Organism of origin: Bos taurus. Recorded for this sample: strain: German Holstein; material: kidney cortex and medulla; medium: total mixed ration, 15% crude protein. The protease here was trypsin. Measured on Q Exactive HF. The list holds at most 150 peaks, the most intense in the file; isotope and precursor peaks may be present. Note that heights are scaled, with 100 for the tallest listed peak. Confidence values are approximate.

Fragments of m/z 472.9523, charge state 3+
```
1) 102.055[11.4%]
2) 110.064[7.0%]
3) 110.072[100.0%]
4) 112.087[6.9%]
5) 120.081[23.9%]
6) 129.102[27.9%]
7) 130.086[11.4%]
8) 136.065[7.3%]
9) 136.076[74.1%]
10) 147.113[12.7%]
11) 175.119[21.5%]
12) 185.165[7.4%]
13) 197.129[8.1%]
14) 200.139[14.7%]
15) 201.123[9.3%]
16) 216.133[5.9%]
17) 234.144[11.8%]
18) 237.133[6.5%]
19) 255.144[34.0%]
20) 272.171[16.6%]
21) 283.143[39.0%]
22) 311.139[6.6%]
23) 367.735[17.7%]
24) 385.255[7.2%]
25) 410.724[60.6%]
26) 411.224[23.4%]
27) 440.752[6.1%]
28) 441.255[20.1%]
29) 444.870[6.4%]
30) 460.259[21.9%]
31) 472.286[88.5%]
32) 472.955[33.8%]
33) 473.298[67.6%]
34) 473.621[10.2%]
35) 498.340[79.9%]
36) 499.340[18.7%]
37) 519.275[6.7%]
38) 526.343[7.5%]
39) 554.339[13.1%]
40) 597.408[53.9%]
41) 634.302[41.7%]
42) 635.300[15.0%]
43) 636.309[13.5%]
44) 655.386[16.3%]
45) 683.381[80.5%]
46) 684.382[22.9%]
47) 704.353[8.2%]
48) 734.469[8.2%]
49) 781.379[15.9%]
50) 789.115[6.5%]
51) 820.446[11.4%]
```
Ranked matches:
#1 RVNAIEHVIIPR (0.99)
Modifications: none
Molecular formula: C63H109N21O16
Theoretical neutral mass: 1415.8361 Da
Mass error: -0.7 ppm
Matched intensity: 58%
Cleavages seen: 8 of 11
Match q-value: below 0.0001
Protein: V-type proton ATPase subunit D (ATP6V1D, F1N270)
Location: 168-179
Protein's organism: Bos taurus
Residues whose order the peaks leave open: R1-A4
Identified fragments: 102.055 E immonium, 110.072 H immonium, 112.087 R-NH3 immonium, 120.081 b2-NH3^2, 175.119 y1, 237.133 internal HV, 255.144 y2-NH3, 272.171 y2, 367.735 y6^2, 385.255 y3, 410.724 b7^2, 411.224 b7^2 M+1, 441.255 b4, 460.259 b8^2, 472.955 prec^3, 498.340 y4, 499.340 y4 M+1, 526.343 a5, 554.339 b5, 597.408 y5, 655.386 a6, 683.381 b6, 684.382 b6 M+1, 734.469 y6, 820.446 b7